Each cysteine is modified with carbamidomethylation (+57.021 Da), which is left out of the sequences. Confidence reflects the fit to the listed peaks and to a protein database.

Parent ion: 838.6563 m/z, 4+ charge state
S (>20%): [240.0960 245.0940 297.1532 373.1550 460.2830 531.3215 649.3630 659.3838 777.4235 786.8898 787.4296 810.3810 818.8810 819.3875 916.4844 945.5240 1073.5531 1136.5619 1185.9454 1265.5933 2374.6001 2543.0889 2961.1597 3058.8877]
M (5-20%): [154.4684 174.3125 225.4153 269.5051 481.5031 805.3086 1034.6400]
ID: VPAPANVQPAQQQQEEPM[+15.9949]QQGYEQQAATLR
Certainty: probable, 90%
Also possible: none
PTMs: oxidation on M18 | Molecular formula: C141H223N43O50S | Theoretical neutral mass: 3350.5950 Da | Precursor error: +0.3 ppm | Bond coverage: 11 of 29 | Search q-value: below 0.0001 | Species: Caenorhabditis elegans | Observed mass: 3350.596 Da | Order not shown by the fragments: V1-V7, P9-A10, Q12-E16, P17-Q20, G21-Y22, A27-R30
Peaks accounted for:
- y4, 460.28
- y5, 531.32
- y6, 659.38
- y7, 787.43
- y8, 916.48
- y10, 1136.56
- y14^2+, 818.88
- b7, 649.36
- b8, 777.42
- b10, 945.52
- b11, 1073.55
- y14-CH4SO^2+, 786.89
- y14-NH3^2+, 810.38
- internal PM[+15.9949], 245.09
- internal QPA, 297.15

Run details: The biological source of the sample is Caenorhabditis elegans. Embryo extracts incubated with GFP-Trap beads, washed, boiled in SDS buffer, SDS-PAGE and in-gel digestion; nanoLC (C18, 73-min gradient) on Orbitrap Exploris 480 with FAIMS Pro (CV -45/-65), DDA, label-free quantification. The sample: material: embryos; treatment: heat stress (26 °C); extract: GFP-Trap immunoprecipitation. Digestion of the proteins employed trypsin. The measurements used Orbitrap Exploris 480 as the mass spectrometer and HCD for fragmentation.